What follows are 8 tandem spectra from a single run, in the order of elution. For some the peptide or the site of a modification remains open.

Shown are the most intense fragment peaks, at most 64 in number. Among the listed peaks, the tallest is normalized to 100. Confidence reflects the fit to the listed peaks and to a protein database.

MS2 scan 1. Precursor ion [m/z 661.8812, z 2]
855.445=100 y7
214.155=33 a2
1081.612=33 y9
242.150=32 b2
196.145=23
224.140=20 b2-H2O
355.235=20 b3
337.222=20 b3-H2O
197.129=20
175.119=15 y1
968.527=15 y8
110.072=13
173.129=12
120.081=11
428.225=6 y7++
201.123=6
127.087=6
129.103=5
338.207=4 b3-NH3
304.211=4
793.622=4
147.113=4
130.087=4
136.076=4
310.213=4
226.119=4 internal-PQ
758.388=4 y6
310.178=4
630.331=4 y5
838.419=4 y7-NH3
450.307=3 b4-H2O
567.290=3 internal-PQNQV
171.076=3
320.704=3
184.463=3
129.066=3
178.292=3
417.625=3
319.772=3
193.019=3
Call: QIIIPQNQVNR
Reliability: firm, 99%
Modified residues: none
Bonds covered: 6 of 10
Observed mass: 1321.748 Da
Cleavage: one end was not made by the enzyme

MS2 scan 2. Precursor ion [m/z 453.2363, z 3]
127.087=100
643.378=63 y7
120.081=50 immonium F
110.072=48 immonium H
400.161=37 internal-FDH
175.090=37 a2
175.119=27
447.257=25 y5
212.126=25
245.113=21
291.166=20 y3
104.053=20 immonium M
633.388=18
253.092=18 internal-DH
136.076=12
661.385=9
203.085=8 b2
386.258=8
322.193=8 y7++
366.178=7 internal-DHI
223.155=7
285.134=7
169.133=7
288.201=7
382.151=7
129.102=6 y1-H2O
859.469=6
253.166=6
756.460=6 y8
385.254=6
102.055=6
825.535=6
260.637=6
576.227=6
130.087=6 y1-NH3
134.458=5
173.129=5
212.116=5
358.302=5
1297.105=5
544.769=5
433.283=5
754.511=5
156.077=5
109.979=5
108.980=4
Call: AMFDHIPVGVGSK
Reliability: good, 90%
Modified residues: none
Bonds covered: 5 of 12
From protein: RNA-splicing ligase RtcB homolog (RTCB, Q9Y3I0)
Position in protein: 146-158
Observed mass: 1356.687 Da
Cleavage: one end was not made by the enzyme

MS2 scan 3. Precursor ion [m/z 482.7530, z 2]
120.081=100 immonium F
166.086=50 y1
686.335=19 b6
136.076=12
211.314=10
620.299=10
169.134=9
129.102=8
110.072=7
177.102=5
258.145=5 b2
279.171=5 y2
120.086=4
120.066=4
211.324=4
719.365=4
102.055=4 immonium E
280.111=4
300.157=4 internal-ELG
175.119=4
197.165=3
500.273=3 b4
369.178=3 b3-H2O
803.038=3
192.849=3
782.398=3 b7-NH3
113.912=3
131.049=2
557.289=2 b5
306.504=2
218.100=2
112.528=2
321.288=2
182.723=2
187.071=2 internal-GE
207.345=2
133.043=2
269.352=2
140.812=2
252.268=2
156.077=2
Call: KEELGELF
Reliability: firm, 98%
Modified residues: none
Bonds covered: 5 of 7
From protein: Spectrin beta chain, erythrocytic (SPTB, P11277)
Position in protein: 1432-1439
Observed mass: 963.491 Da
Cleavage: one end was not made by the enzyme

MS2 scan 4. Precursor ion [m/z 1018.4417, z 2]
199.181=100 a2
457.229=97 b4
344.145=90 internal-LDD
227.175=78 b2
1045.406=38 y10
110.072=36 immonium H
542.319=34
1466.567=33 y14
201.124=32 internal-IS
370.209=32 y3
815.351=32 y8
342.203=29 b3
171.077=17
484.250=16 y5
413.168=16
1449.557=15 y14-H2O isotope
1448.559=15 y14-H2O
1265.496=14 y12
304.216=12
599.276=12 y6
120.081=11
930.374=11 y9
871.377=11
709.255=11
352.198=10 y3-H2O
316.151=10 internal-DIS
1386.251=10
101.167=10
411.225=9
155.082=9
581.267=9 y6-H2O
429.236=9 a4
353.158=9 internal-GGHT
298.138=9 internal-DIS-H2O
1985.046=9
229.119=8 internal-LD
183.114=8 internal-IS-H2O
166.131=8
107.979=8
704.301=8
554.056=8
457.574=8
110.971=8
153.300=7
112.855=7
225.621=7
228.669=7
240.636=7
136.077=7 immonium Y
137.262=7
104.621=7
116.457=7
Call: LLDDISNGYDDSEDGGHTL
Reliability: firm, 99%
Modified residues: none
Bonds covered: 11 of 18
From protein: Microtubule-associated protein 1B (MAP1B, P46821)
Position in protein: 1983-2001
Observed mass: 2034.869 Da
Cleavage: one end was not made by the enzyme

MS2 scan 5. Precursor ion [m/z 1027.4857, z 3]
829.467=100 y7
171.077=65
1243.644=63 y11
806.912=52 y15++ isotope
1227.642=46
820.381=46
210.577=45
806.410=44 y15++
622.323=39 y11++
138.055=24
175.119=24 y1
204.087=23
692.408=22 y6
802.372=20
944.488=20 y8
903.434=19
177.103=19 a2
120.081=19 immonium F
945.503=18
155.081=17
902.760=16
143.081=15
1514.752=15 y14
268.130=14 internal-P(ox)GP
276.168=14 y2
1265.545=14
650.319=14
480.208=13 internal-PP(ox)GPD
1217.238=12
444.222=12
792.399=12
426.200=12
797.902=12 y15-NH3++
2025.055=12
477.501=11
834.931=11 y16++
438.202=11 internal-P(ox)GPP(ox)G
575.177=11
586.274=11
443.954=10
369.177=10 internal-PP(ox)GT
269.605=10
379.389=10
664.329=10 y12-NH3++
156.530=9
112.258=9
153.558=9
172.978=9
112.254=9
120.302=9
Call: GFP(ox)GPP(ox)GPDGLPGSM(ox)GPP(ox)GTP(ox)SVDHGFLVTR
Reliability: speculative, 10%
Competing matches: GFP(ox)GPPGPDGLP(ox)GSM(ox)GPP(ox)GTP(ox)SVDHGFLVTR (speculative, 10%); GFP(ox)GP(ox)P(ox)GPDGLPGSMGPP(ox)GTP(ox)SVDHGFLVTR (speculative, 5%); GFP(ox)GP(ox)PGPDGLP(ox)GSMGPP(ox)GTP(ox)SVDHGFLVTR (speculative, 5%); anything else (fair, 70%)
The peaks do not settle the modification site.
Observed mass: 3079.435 Da

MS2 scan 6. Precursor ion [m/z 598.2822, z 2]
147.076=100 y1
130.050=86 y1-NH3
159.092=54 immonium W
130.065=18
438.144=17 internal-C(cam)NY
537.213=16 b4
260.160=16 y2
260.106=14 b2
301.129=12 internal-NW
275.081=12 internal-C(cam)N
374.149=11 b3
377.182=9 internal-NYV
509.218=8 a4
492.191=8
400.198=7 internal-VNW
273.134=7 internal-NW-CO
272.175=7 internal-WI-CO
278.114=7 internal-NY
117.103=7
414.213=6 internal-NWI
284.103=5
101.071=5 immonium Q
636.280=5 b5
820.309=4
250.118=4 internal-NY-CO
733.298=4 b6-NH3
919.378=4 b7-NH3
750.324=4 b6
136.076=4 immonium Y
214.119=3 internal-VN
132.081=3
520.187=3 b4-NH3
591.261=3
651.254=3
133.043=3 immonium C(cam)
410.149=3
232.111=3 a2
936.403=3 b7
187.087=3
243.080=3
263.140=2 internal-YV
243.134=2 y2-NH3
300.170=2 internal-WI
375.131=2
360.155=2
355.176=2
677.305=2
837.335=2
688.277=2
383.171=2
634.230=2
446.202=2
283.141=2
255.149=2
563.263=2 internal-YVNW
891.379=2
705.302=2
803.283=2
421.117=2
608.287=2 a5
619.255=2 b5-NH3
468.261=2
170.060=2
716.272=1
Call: VC(cam)NYVNWIQ
Reliability: firm, 99%
Modified residues: carbamidomethylation on C2
Bonds covered: 7 of 8
From protein: Trypsin (P00761)
Position in protein: 217-225
Observed mass: 1194.550 Da
Cleavage: one end was not made by the enzyme

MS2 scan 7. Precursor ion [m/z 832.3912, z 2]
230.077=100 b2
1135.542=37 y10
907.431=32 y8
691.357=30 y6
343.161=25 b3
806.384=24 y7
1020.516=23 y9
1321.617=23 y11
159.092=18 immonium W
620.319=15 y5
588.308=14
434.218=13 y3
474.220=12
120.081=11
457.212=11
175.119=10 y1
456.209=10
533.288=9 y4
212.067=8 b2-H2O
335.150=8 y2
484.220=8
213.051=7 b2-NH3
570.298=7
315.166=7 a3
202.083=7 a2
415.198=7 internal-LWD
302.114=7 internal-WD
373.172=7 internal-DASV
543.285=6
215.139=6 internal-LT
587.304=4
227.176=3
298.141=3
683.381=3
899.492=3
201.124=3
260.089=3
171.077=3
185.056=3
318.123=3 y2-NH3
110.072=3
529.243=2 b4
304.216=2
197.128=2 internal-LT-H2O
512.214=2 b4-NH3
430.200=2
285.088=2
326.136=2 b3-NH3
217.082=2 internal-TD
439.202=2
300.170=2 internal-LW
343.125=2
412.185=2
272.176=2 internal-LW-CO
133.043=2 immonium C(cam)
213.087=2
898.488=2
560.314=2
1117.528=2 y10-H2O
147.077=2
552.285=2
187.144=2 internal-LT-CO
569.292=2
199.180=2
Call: DNLWDLTDASVVC(cam)R
Reliability: firm, 99%
Modified residues: carbamidomethylation on C13
Bonds covered: 12 of 13
From protein: Galectin-3-binding protein (LGALS3BP, Q08380)
Position in protein: 50-63
Observed mass: 1662.768 Da
Cleavage: one end was not made by the enzyme

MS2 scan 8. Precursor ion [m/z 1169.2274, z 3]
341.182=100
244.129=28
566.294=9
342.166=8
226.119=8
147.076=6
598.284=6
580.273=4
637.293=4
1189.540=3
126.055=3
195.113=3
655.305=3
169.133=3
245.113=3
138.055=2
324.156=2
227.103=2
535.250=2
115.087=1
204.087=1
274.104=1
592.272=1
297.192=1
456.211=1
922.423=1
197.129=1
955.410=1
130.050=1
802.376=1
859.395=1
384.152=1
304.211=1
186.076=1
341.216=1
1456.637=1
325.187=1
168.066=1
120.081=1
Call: unknown
Observed mass: 3504.660 Da

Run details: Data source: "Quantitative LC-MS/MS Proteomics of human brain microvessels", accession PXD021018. In terms of species, the sample is from Homo sapiens. Label-free quantitative proteomics of microvessels isolated from human brain samples to measure drug-metabolizing enzymes, transporters and other proteins for use in physiologically based pharmacokinetic models. The samples are individual donor brains. Proteins were subjected to digestion with trypsin. Acquisition: HCD on Q Exactive HF.